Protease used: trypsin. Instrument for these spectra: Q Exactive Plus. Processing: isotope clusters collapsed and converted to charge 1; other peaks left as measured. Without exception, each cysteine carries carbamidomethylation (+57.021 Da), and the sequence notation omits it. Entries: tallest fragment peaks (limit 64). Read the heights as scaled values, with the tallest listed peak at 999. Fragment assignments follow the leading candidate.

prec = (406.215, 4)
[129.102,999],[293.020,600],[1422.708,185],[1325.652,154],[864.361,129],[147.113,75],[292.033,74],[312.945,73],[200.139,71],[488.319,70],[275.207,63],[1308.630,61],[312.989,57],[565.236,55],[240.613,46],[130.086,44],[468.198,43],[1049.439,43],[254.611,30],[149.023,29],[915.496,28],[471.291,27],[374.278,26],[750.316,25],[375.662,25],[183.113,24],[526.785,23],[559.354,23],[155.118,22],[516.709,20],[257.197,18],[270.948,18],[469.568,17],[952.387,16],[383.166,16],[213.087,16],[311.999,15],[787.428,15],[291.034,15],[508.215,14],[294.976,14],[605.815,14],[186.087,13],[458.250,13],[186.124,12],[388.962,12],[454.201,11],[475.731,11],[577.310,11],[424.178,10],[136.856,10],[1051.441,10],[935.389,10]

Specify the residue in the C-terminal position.
Lysine [K].

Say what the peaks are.
129.102 [y1-H2O] | 130.086 [y1-NH3] | 147.113 [y1] | 183.113 [b2-NH3] | 200.139 [b2] | 257.197 [y2-H2O] | 275.207 [y2] | 374.278 [y3] | 458.250 [y9^2+] | 471.291 [y4-NH3] | 488.319 [y4] | 508.215 [int. PN[+0.9840]GTH] | 526.785 [y10^2+] | 559.354 [y5] | 565.236 [int. PN[+0.9840]GTHG] | 577.310 [y11^2+] | 605.815 [y12^2+] | 787.428 [y7] | 915.496 [y9] | 1308.630 [y13-NH3] | 1325.652 [y13] | 1422.708 [y14]

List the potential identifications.
AKPN[+0.9840]GTHGANNANVKK [confident]

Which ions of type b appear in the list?
b2.

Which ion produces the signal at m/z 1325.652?
That's y13 at m/z 1325.652, in other words the last 13 residues (NGTHGANNANVKK), charge 1+.